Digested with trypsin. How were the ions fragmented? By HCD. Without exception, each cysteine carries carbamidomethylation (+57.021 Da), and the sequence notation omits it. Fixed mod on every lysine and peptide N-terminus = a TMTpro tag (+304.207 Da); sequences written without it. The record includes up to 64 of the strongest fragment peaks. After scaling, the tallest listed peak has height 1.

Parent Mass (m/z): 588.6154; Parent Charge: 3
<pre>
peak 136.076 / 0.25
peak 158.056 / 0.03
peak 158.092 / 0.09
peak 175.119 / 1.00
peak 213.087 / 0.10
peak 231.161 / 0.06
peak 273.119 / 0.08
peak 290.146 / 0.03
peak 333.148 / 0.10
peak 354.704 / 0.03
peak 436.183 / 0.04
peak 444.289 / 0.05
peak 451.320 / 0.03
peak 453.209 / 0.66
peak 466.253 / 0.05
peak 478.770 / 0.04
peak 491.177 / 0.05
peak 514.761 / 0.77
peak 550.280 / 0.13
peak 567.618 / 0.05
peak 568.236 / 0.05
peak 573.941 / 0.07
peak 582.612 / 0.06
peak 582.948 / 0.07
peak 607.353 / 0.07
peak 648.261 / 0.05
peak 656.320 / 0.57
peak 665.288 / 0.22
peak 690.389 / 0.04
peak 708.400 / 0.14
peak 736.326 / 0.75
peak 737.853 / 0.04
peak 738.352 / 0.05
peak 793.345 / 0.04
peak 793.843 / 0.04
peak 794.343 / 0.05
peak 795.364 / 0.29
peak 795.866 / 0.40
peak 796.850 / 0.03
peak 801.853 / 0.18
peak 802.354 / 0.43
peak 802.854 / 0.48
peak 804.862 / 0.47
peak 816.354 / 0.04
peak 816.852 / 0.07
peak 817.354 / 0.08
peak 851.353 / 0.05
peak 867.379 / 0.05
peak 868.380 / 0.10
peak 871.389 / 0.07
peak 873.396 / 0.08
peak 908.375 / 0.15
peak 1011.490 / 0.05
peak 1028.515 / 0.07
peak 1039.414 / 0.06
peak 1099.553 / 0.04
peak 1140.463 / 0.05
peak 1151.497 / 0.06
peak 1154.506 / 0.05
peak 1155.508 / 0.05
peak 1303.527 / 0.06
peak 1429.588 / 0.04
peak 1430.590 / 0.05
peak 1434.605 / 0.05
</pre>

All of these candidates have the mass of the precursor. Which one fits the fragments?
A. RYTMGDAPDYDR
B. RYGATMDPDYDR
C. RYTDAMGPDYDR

Candidate A: RYTMGDAPDYDR. Matched b and y ions by option: 20 for A, 14 for B and 15 for C.

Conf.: 99%
Assignments: 136.076 = imm Y, 158.092 = y1-NH3+, 175.119 = y1+, 213.087 = PD internal, 231.161 = b1++, 273.119 = y2-NH3+, 290.146 = y2+, 333.148 = y5++, 354.704 = b3-NH3++, 436.183 = y3-NH3+, 453.209 = y3+, 491.177 = PDYD internal, 514.761 = b6++, 550.280 = b7++, 568.236 = y4+, 582.612 = precursor-H2O+++, 582.948 = precursor-H2O+++ isotope, 607.353 = b2-NH3+, 648.261 = y5-NH3+, 656.320 = b9++, 665.288 = y5+, 708.400 = b3-NH3+, 736.326 = y6+, 737.853 = b10++, 738.352 = b10++ isotope, 795.364 = b11++, 795.866 = b11++ isotope, 851.353 = y7+, 908.375 = y8+, 1011.490 = b6-NH3+, 1028.515 = b6+, 1039.414 = y9+, 1099.553 = b7+, 1140.463 = y10+, 1303.527 = y11+